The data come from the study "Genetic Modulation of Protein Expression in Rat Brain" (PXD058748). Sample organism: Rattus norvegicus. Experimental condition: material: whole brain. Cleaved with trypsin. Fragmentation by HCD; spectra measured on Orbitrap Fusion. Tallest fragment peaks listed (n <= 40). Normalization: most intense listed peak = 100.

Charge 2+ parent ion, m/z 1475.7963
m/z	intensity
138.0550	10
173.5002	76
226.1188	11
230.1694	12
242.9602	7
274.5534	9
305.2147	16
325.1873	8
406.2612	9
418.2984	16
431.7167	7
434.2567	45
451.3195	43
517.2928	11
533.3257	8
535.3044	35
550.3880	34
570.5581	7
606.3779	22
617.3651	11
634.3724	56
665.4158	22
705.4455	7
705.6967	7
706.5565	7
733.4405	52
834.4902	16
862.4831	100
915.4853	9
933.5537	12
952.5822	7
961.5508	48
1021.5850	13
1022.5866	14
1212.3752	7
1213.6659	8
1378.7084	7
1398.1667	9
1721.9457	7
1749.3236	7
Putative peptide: (tmtpro)-ETVVEVPQVTWEDIGGLEDVK(tmtpro)
Match confidence: high
Elemental formula: C120[13C]14H214N26[15N]4O43 | Share of listed intensity explained: 70% | Bonds covered: 10 of 20 | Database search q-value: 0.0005
Assigned peaks:
| m/z | ion |
|---|---|
| 862.4831 | b5 |
| 634.3724 | b3 |
| 733.4405 | b4 |
| 961.5508 | b6 |
| 434.2567 | b1 |
| 451.3195 | y1 |
| 535.3044 | b2 |
| 550.3880 | y2 |
| 606.3779 | a3 |
| 665.4158 | y3 |
| 305.2147 | tag ion |
| 834.4902 | a5 |
| 1022.5866 | y7 iso1 |
| 1021.5850 | y7 |
| 933.5537 | a6 |
| 517.2928 | b2-H2O |
| 226.1188 | int PQ |
| 406.2612 | a1 |
| 325.1873 | int VPQ |
| 705.4455 | a4 |